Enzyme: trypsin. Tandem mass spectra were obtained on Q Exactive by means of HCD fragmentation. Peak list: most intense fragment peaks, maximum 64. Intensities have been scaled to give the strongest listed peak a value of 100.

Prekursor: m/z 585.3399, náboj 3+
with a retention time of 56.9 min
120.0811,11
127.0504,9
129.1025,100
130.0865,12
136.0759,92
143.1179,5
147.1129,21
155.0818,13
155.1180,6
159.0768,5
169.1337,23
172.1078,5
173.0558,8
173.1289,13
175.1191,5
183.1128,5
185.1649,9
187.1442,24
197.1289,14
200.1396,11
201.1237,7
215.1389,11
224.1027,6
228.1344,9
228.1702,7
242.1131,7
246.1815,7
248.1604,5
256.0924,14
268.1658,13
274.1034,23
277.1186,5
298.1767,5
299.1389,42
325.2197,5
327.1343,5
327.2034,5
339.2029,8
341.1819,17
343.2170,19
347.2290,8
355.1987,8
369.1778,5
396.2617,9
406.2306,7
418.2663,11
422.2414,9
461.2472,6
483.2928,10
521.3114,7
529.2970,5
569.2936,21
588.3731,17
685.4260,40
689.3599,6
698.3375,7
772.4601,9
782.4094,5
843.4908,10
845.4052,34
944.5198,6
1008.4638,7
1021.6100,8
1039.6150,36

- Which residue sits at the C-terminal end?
  Lysine (K).

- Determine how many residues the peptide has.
  18 residues long.

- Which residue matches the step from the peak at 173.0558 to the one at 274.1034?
  For a gap of 101.0476, the match is threonine (T), with residue mass 101.0477.

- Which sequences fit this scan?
  GDTITVKPVASPGIATVK
Conf.: 99%
Other candidates: none

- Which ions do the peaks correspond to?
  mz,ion
129.1025,y1-H2O
685.4260,y7
1039.6150,y11
274.1034,b3
147.1129,y1
569.2936,b6-H2O
343.2170,y7++
588.3731,y6
256.0924,b3-H2O
268.1658,internal PVA
130.0865,y1-NH3
418.2663,y4
843.4908,y9
772.4601,y8
396.2617,internal KPVA
347.2290,y3
355.1987,internal PVAS
339.2029,internal PGIA
173.0558,b2
1021.6100,y11-H2O
201.1237,y4-NH3++
242.1131,internal SPG
228.1702,y2-H2O
246.1815,y2
224.1027,internal SPG-H2O
369.1778,b4-H2O